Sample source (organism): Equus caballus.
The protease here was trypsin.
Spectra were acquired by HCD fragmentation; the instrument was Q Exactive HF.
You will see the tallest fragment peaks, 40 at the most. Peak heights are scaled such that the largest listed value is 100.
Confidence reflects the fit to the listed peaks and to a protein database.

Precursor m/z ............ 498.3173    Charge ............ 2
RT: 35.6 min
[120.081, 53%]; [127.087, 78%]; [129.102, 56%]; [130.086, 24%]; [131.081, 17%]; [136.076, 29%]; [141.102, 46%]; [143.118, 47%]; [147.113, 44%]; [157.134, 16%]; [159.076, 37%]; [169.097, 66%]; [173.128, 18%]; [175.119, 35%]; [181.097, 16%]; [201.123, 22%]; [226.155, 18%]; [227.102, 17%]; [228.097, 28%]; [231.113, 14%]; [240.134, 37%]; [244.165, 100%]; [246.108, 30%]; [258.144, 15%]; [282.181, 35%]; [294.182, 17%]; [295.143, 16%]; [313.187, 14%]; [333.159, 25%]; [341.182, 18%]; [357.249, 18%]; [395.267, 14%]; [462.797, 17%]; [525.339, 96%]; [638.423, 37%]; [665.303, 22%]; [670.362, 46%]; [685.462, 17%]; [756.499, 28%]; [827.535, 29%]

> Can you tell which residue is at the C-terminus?
The residue is lysine (K).

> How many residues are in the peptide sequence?
A total of 11 residues.

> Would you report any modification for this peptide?
None.

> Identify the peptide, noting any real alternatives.
APAAALAAVLK
Match confidence: 99%
Next best: n/a

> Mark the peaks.
129.10  y1-H2O
130.09  y1-NH3
141.10  a2
147.11  y1
169.10  b2
240.13  b3
462.80  y10 2+
685.46  y7
756.50  y8
827.54  y9

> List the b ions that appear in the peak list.
b2 and b3.

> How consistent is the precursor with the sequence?
Compared with the calculated m/z (498.3160), the error amounts to +2.5 ppm.